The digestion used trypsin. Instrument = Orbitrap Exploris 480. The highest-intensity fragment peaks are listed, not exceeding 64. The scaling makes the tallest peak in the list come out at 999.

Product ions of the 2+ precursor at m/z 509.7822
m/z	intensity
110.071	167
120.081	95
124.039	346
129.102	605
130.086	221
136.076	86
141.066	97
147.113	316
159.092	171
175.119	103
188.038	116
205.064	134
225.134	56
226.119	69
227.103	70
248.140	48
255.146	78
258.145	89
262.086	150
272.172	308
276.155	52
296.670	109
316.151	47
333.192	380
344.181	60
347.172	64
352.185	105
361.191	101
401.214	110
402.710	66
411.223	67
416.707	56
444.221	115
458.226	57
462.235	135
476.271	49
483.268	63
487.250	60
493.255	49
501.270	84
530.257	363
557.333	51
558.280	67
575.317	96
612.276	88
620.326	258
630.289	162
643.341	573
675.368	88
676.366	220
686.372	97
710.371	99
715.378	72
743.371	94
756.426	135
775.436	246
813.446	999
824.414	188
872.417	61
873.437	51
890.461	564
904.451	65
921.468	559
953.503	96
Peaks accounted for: {"147.113": "y1", "333.192": "y2", "462.235": "y3", "575.317": "y4", "676.366": "y5", "775.436": "y6", "890.461": "y7", "557.333": "b5", "686.372": "b6", "129.102": "y1-H2O", "130.086": "y1-NH3", "444.221": "y3-H2O", "873.437": "y7-NH3", "226.119": "b2-H2O", "227.103": "b2-NH3", "501.270": "prec-NH3++", "316.151": "int DVT", "344.181": "int TIE", "159.092": "Imm-W"}
Peptide matches:
#1 KDVTIEWK - 99%
Formula: C47H75N11O14; Calculated mass: 1017.5495 Da; Matched intensity: 34%; Backbone bonds with an ion: 7 of 7; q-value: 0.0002; Neutral mass: 1017.550 Da